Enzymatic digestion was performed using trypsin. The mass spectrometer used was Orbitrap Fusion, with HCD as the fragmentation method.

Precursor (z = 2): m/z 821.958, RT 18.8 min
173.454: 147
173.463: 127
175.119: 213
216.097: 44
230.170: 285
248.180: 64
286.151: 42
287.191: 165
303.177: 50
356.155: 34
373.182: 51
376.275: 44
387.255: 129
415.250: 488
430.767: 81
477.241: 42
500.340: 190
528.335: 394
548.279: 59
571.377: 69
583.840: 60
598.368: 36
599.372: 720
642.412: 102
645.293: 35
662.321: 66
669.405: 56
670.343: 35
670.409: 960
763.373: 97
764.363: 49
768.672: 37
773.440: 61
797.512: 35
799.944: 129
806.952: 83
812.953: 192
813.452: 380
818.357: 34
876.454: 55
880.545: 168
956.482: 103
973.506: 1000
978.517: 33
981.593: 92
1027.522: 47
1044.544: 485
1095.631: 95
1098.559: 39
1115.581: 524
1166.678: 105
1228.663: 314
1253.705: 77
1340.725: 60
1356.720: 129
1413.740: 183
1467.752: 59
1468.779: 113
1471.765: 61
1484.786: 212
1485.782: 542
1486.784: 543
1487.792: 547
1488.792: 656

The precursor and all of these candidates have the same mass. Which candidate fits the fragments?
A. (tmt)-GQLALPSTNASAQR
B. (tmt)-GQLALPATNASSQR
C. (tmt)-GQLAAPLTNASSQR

C = (tmt)-GQLAAPLTNASSQR.

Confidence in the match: 0.99
Identified fragments: 175.12 (y1), 303.18 (y2), 477.24 (y4), 548.28 (y5), 662.32 (y6), 763.37 (y7), 876.45 (y8), 973.51 (y9), 1044.54 (y10), 1115.58 (y11), 1228.66 (y12), 1356.72 (y13), 287.19 (b1), 415.25 (b2), 528.34 (b3), 599.37 (b4), 670.41 (b5), 880.55 (b7), 981.59 (b8), 1095.63 (b9), 1166.68 (b10), 1253.71 (b11), 1340.73 (b12), 286.15 (y2-NH3), 373.18 (y3-NH3), 645.29 (y6-NH3), 956.48 (y9-NH3), 1027.52 (y10-NH3), 1098.56 (y11-NH3), 387.26 (a2), 500.34 (a3), 571.38 (a4), 642.41 (a5), 812.95 (precursor-H2O²⁺), 813.45 (precursor-NH3²⁺), 216.10 (internal TN), 230.17 (intact tag)